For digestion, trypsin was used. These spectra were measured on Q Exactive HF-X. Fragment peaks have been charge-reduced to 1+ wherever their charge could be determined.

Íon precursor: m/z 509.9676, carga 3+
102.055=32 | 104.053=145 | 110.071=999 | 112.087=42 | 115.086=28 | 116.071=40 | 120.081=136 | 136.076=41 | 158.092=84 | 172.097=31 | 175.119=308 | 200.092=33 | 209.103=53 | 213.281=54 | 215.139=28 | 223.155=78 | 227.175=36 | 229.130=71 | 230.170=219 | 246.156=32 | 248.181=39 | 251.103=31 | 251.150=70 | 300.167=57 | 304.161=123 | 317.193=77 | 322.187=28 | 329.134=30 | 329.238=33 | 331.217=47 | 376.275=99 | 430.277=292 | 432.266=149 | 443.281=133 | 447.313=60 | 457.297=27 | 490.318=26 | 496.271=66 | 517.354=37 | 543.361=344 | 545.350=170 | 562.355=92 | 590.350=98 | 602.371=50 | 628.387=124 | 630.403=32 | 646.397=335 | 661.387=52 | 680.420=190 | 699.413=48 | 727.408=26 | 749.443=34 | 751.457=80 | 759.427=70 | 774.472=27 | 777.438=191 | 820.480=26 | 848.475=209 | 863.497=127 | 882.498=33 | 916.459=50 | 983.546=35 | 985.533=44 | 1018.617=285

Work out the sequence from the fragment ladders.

Precursor m/z 509.9676, charge 3+, neutral mass 1526.881 Da.

y series, read from the C-terminus, beginning at water plus a proton (19.018):
y1 175.119: +156.101 = R
y2 246.156: +71.037 = A
y3 317.193: +71.037 = A
y4 430.277: +113.084 = L/I
y5 543.361: +113.084 = L/I
y6 680.420: +137.059 = H
y7 751.457: +71.037 = A
y8 882.498: +131.041 = M
y9 983.546: +101.048 = T
Remaining mass between the last y ion and MH+: 544.34 = residues left unassigned

b ions in order from the N-terminus, measured from a proton (1.007):
b1 331.217: +330.210 = T with the terminal +229.16
b2 432.266: +101.049 = T
b3 545.350: +113.084 = L/I
b4 646.397: +101.047 = T
b5 777.438: +131.041 = M
b6 848.475: +71.037 = A
b7 985.533: +137.058 = H

The match is [TMT6plex]-TTITMAHLLAAR (calculated mass 1526.881 Da). Note that the steps do not separate L from I.

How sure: 99%
Peak identities: y1 +R at 175.119 | y2 +A at 246.156 | y3 +A at 317.193 | y4 +L at 430.277 | y5 +L at 543.361 | y6 +H at 680.420 | y7 +A at 751.457 | y8 +M at 882.498 | y9 +T at 983.546 | b1 +[TMT6plex]-T at 331.217 | b2 +T at 432.266 | b3 +I at 545.350 | b4 +T at 646.397 | b5 +M at 777.438 | b6 +A at 848.475 | b7 +H at 985.533 | y1-NH3 at 158.092 | y2-NH3 at 229.130 | y3-NH3 at 300.167 | b4-H2O at 628.387 | b5-H2O at 759.427 | a3 at 517.354 | a5 at 749.443 | a6 at 820.480 | internal-AH at 209.103 | internal-TI at 215.139 | internal-HL-CO at 223.155 | internal-LL at 227.175 | internal-HL at 251.150 | internal-AHL at 322.187 | immonium M at 104.053 | immonium H at 110.071 | immonium R-NH3 at 112.087 | whole tag at 230.170